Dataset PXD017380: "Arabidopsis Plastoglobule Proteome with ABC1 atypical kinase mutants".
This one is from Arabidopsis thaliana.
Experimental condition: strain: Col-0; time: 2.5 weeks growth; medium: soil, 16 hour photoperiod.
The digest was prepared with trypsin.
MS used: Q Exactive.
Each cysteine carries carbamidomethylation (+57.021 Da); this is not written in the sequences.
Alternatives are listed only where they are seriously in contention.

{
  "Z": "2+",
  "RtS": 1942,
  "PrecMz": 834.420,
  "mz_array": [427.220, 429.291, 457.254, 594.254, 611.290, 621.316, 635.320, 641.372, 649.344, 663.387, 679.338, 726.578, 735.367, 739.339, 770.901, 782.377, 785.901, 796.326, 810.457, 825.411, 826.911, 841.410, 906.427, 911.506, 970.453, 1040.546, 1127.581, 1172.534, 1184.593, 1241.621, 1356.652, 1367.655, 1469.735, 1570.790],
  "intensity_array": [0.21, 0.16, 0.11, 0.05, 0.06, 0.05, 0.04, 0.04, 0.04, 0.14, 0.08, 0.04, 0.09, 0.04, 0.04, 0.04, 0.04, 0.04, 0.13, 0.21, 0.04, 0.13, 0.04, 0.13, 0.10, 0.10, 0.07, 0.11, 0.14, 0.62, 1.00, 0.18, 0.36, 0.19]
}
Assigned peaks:
m/z 1356.65: y13
m/z 1241.62: y12
m/z 1469.74: y14
m/z 427.22: b4
m/z 825.41: precursor-H2O++
m/z 1570.79: y15
m/z 1367.66: b13
m/z 663.39: y6
m/z 1184.59: y11
m/z 810.46: y7
m/z 911.51: y8
m/z 1040.55: y9
m/z 735.37: y14++
m/z 1127.58: y10
m/z 621.32: y12++
m/z 739.34: b8-H2O
m/z 785.90: y15++
Leading candidate: PTIDGGSETFSFKPGK
Est. probability: 99%
Molecular formula: C75H114N18O25; Share of listed intensity explained: 76%; Backbone bonds with an ion: 11 of 15; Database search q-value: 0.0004; Protein: Oxygen-evolving enhancer protein 1-1, chloroplastic (PSBO1, P23321); Protein positions: 115-130; Measured neutral mass: 1666.825 Da; Stretches of unproven order: S11-K13, P14-K16